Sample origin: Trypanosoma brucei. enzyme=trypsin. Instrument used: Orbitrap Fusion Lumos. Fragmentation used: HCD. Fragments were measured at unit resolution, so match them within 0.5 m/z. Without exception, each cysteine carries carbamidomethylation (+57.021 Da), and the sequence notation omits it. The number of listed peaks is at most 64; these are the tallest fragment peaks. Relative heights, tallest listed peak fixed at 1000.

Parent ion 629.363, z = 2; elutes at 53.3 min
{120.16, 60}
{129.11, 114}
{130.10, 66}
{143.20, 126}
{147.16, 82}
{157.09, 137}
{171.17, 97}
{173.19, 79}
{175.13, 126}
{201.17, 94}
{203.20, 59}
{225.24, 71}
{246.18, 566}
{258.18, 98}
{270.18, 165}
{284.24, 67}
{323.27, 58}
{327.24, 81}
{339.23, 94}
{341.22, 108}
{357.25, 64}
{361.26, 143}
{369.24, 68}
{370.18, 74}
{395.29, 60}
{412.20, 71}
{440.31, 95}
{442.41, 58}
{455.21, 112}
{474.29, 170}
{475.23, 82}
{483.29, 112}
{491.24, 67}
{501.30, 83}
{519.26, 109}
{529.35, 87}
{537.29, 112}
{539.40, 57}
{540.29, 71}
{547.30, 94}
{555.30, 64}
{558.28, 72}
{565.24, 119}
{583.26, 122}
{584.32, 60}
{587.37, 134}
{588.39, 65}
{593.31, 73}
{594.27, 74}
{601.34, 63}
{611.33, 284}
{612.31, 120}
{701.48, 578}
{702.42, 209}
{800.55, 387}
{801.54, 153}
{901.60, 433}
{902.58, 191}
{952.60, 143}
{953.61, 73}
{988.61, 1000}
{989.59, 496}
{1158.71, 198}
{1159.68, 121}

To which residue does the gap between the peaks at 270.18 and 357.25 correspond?
The distance between the peaks is 87.07, which fits the residue mass of serine (S), 87.03.

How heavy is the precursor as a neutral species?
1256.711 Da, the result of (m/z minus 1.00728) times 2.

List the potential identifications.
VGISTVNLLDAR, firm, 99%

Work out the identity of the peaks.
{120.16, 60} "unknown"
{129.11, 114} "a(2)"
{130.10, 66} "unknown"
{143.20, 126} "unknown"
{147.16, 82} "unknown"
{157.09, 137} "b(2)"
{171.17, 97} "unknown"
{173.19, 79} "unknown"
{175.13, 126} "y(1)"
{201.17, 94} "unknown"
{203.20, 59} "unknown"
{225.24, 71} "unknown"
{246.18, 566} "y(2)"
{258.18, 98} "unknown"
{270.18, 165} "b(3)"
{284.24, 67} "unknown"
{323.27, 58} "unknown"
{327.24, 81} "unknown"
{339.23, 94} "b(4)-H2O"
{341.22, 108} "unknown"
{357.25, 64} "b(4)"
{361.26, 143} "y(3)"
{369.24, 68} "unknown"
{370.18, 74} "unknown"
{395.29, 60} "unknown"
{412.20, 71} "unknown"
{440.31, 95} "b(5)-H2O"
{442.41, 58} "y(8)-H2O²⁺"
{455.21, 112} "unknown"
{474.29, 170} "y(4)"
{475.23, 82} "unknown"
{483.29, 112} "unknown"
{491.24, 67} "unknown"
{501.30, 83} "unknown"
{519.26, 109} "unknown"
{529.35, 87} "a(6)"
{537.29, 112} "unknown"
{539.40, 57} "b(6)-H2O"
{540.29, 71} "unknown"
{547.30, 94} "unknown"
{555.30, 64} "unknown"
{558.28, 72} "unknown"
{565.24, 119} "unknown"
{583.26, 122} "unknown"
{584.32, 60} "unknown"
{587.37, 134} "y(5)"
{588.39, 65} "y(5)+i"
{593.31, 73} "unknown"
{594.27, 74} "unknown"
{601.34, 63} "unknown"
{611.33, 284} "unknown"
{612.31, 120} "unknown"
{701.48, 578} "y(6)"
{702.42, 209} "y(6)+i"
{800.55, 387} "y(7)"
{801.54, 153} "y(7)+i"
{901.60, 433} "y(8)"
{902.58, 191} "y(8)+i"
{952.60, 143} "unknown"
{953.61, 73} "unknown"
{988.61, 1000} "y(9)"
{989.59, 496} "y(9)+i"
{1158.71, 198} "y(11)"
{1159.68, 121} "y(11)+i"

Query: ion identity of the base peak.
The ion y(9) accounts for m/z 988.61: the last 9 residues (STVNLLDAR), charge 1+.

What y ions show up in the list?
y1, y2, y3, y4, y5, y6, y7, y8, y9 and y11.

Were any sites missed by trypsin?
Zero missed sites.